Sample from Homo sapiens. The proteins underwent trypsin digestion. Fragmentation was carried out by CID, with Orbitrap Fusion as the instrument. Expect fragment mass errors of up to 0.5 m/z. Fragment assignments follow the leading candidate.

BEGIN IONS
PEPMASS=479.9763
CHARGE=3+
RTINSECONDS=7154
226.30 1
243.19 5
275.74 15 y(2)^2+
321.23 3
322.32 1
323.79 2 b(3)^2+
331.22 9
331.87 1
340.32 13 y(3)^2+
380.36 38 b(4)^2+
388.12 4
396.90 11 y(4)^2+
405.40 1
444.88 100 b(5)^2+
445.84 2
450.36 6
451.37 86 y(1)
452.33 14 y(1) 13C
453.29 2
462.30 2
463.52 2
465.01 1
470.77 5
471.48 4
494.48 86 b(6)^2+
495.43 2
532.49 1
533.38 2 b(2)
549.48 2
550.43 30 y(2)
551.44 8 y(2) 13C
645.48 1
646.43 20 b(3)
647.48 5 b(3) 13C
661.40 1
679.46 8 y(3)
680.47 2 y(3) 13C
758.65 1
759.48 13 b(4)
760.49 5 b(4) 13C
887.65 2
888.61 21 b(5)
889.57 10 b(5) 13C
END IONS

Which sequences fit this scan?
[+304.2071]-EVLLEVK[+304.2071] [firm, 99%]

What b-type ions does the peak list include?
b2, b3, b4, b5 and b6.

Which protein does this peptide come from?
Beta-2-syntrophin (SNTB2, Q13425), residues 189 to 195; number of other genes with the same peptide: 1.

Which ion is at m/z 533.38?
The annotation at m/z 533.38 is b(2), which stands for the first 2 residues (EV), charge 1+.

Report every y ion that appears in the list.
y1, y2, y3 and y4.